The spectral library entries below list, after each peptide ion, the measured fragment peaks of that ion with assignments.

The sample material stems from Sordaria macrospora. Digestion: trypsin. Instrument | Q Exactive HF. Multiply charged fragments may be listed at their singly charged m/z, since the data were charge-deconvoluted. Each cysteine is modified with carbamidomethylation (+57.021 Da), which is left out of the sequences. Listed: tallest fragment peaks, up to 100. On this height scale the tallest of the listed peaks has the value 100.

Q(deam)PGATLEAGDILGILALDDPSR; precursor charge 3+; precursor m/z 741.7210
m/z 155.082 (I 4) = int PG
m/z 157.133 (I 4) = int LA-CO
m/z 171.114 (I 5) = int LG
m/z 175.119 (I 19) = y1
m/z 185.129 (I 6) = int LA
m/z 185.165 (I 17)
m/z 201.124 (I 5) = int DI-CO
m/z 213.162 (I 3)
m/z 229.118 (I 5) = int DI
m/z 278.153 (I 3)
m/z 284.196 (I 6) = int ILG
m/z 309.156 (I 3)
m/z 342.177 (I 3) = y3-NH3
m/z 359.205 (I 100) = y3
m/z 393.624 (I 3)
m/z 420.189 (I 5)
m/z 438.198 (I 6) = b5-H2O
m/z 474.228 (I 16) = y4
m/z 480.256 (I 5)
m/z 533.274 (I 3)
m/z 551.284 (I 4) = b6-H2O
m/z 589.255 (I 23) = y5
m/z 680.332 (I 4) = b7-H2O
m/z 702.343 (I 23) = y6
m/z 773.377 (I 47) = y7
m/z 886.456 (I 19) = y8
m/z 941.418 (I 14) = b10
m/z 1054.503 (I 16) = b11
m/z 1056.560 (I 5) = y10
m/z 1175.633 (I 4)
m/z 1224.602 (I 15) = b13
m/z 1544.968 (I 8)
m/z 1545.362 (I 3)
m/z 1639.278 (I 3)
Reliability: 0.90

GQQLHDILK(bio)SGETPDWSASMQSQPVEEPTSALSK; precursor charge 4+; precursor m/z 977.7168
m/z 272.171 (I 7)
m/z 274.104 (I 2) = int SGE
m/z 284.124 (I 2)
m/z 310.159 (I 72)
m/z 326.174 (I 3)
m/z 329.131 (I 2)
m/z 339.166 (I 2)
m/z 344.158 (I 2) = int QSQ
m/z 344.957 (I 2)
m/z 347.139 (I 3) = int SMQ
m/z 347.228 (I 6) = y3
m/z 353.146 (I 2)
m/z 371.174 (I 2)
m/z 375.151 (I 2) = int SGET
m/z 380.211 (I 2)
m/z 397.206 (I 1)
m/z 399.166 (I 6) = int PDW
m/z 418.267 (I 3) = y4
m/z 424.202 (I 3) = int K(bio)S-H2O
m/z 442.212 (I 3) = int K(bio)S
m/z 455.214 (I 10) = int PVEE
m/z 466.916 (I 1)
m/z 468.192 (I 2)
m/z 468.263 (I 2) = int LK(bio)
m/z 470.261 (I 4) = int PTSAL
m/z 486.204 (I 2)
m/z 505.210 (I 2)
m/z 505.293 (I 3) = y5
m/z 539.222 (I 2)
m/z 564.285 (I 1) = b5
m/z 579.307 (I 2) = y11++
m/z 597.253 (I 2)
m/z 626.258 (I 2)
m/z 628.276 (I 3) = int K(bio)SGE
m/z 630.325 (I 2) = b9++
m/z 644.267 (I 2) = int PDWSAS
m/z 679.312 (I 5) = b6
m/z 703.400 (I 43) = y7
m/z 729.336 (I 2)
m/z 757.291 (I 2)
m/z 792.402 (I 16) = b7
m/z 814.426 (I 2) = y8-H2O
m/z 832.435 (I 15) = y8
m/z 877.483 (I 2) = a8
m/z 880.483 (I 10)
m/z 905.484 (I 30) = b8
m/z 922.504 (I 10)
m/z 924.483 (I 3)
m/z 961.483 (I 27) = y9
m/z 1009.532 (I 2)
m/z 1060.547 (I 5) = y10
m/z 1118.473 (I 2)
m/z 1157.317 (I 2)
m/z 1157.607 (I 100) = y11
m/z 1181.587 (I 2)
m/z 1259.647 (I 12) = b9
m/z 1268.638 (I 3) = y12-NH3
m/z 1346.665 (I 2) = b10
m/z 1372.711 (I 5) = y13
m/z 1381.676 (I 1)
m/z 1532.752 (I 2) = b12
m/z 1616.820 (I 2)
m/z 1633.787 (I 3) = b13
m/z 3104.718 (I 6)
m/z 3432.645 (I 2)
m/z 3613.154 (I 2)
Reliability: 0.90